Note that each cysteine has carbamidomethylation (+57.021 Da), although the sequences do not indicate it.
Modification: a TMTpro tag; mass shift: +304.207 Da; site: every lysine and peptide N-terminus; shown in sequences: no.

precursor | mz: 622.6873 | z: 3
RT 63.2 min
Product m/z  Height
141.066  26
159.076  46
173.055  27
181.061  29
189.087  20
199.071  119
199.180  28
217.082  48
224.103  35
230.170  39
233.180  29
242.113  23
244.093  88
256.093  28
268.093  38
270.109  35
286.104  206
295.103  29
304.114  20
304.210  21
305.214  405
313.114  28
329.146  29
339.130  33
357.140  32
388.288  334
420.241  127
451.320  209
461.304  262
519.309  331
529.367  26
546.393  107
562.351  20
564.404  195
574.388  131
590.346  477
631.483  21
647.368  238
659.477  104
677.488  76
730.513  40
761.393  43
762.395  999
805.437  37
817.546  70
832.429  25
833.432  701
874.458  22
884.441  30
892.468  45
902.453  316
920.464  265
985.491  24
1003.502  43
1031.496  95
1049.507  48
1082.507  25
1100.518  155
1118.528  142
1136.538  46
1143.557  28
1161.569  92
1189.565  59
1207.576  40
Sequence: unidentified
Precursor neutral mass: 1865.040 Da

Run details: The sample derives from Rattus norvegicus. The sample: material: hippocampus; time: aged (70 weeks old at start); tmt mix: ethanol gavage and water gavage rats; fraction: 18. The digest was prepared with trypsin. These spectra were measured on Q Exactive HF.